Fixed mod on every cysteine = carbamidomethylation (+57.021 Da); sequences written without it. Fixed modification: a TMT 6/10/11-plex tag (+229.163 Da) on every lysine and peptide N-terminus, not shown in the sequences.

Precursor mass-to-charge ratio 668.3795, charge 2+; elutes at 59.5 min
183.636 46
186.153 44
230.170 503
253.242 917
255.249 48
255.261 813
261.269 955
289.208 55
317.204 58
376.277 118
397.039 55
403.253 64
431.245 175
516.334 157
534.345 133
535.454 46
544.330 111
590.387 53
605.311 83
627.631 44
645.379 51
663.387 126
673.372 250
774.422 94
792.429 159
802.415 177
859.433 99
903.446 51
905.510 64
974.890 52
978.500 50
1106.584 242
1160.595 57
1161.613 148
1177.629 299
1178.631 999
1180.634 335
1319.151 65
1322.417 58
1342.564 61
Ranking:
1. SNLEEGTK (prob. 99%)
Mass error: -0.2 ppm; Matched intensity: 30%; Bonds covered: 7 of 7; Protein match: Programmed cell death 6-interacting protein (MGAL_10B068196, A0A8B6D9E3); Protein positions: 671-678; Protein's organism: Mytilus galloprovincialis; Order taken from the database: none
Peak assignments:
mz,ion
230.170,intact tag
289.208,a1
317.204,b1
376.277,y1
403.253,a2
431.245,b2
516.334,a3
534.345,y3
544.330,b3
645.379,y4-H2O
663.387,y4
673.372,b4
774.422,y5-H2O
792.429,y5
802.415,b5
859.433,b6
905.510,y6

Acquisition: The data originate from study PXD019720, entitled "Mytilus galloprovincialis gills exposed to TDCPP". The sample derives from Mytilus galloprovincialis. Sample conditions: run type: fraction series; material: gills; mixed conditions: control, solvent control (acetone) and TDCPP 10 µg/L at 7 and 28 days; extract: high pH reversed-phase peptide fraction; fraction: fraction 2. Enzymatic digestion was performed using trypsin. Acquisition was done on LTQ Orbitrap Elite.